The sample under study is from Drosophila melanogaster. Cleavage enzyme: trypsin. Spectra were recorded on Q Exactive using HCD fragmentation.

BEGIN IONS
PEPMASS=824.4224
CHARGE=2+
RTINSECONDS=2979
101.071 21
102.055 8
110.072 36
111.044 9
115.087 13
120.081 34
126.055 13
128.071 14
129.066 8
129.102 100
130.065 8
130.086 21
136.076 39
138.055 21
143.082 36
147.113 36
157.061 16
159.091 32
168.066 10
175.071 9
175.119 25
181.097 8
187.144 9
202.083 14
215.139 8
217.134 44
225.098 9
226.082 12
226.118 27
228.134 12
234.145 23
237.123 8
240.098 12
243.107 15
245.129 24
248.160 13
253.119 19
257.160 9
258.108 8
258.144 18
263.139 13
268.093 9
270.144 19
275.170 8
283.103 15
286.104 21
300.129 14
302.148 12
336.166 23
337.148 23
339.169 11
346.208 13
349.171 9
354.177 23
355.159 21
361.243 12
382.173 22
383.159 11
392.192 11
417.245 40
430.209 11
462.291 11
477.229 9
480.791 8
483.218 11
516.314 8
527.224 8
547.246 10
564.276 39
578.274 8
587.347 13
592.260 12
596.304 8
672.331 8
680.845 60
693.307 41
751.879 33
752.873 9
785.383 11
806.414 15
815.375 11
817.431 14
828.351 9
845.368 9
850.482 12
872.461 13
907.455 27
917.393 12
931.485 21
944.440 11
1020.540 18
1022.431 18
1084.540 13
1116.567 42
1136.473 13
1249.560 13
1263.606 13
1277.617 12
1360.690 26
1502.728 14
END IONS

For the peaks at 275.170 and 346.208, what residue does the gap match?
The two peaks differ by 71.038; this matches alanine (A), residue mass 71.037.

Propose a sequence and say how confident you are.
SSIPFGQNTEAVAAQK, near certain, 99%

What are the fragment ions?
* 147.113 = y1
* 275.170 = y2
* 346.208 = y3
* 417.245 = y4
* 516.314 = y5
* 587.347 = y6
* 931.485 = y9
* 1116.567 = y11
* 1360.690 = y13
* 680.845 = y13++
* 175.071 = b2
* 129.102 = y1-H2O
* 130.086 = y1-NH3
* 257.160 = y2-H2O
* 258.144 = y2-NH3
* 672.331 = y13-NH3++
* 157.061 = b2-H2O
* 270.144 = b3-H2O
* 300.129 = internal GQN
* 302.148 = internal PFG
* 430.209 = internal PFGQ
* 101.071 = imm(Q)
* 102.055 = imm(E)
* 120.081 = imm(F)

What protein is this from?
Microtubule-associated protein Jupiter (Jupiter, Q9I7K0), residues 110 to 125 (not unique: other genes encoding it, 1).

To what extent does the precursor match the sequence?
Calculated m/z: 824.4205; error: +2.3 ppm.